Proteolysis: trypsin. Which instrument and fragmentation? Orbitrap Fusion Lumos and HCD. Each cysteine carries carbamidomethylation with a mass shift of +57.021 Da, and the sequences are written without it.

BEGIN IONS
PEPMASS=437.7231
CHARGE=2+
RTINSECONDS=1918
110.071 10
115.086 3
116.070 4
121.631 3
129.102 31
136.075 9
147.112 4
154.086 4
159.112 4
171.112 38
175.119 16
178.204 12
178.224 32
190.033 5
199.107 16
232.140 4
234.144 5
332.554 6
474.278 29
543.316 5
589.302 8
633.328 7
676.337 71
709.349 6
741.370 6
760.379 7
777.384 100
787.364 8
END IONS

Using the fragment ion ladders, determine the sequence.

The precursor appears at m/z 437.7231 with charge 2+; its neutral mass is 873.432 Da.

y series, C-terminal residue first, counted from water plus a proton (19.018):
y1 175.119: +156.101 = R
y2 232.140: +57.021 = G
y 474.278: +242.138 = a gap consistent with E + L/I, or K + N
y 589.302: +115.024 = D
y 676.337: +87.035 = S
y 777.384: +101.047 = T
Mass difference, last y ion to MH+: 97.05 = P

So far the sequence reads PTSD[242.138]GR, with masses in place of the unread parts.

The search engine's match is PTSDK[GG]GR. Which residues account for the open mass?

K[GG] weighs 242.138, for the gap of 242.138.
Calculated mass 873.430 Da; observed 873.432 Da.

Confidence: very strong, 99%
Marked peaks:
175.119: y1
232.140: y2
474.278: y3
589.302: y4
676.337: y5
777.384: y6
199.107: b2
171.112: a2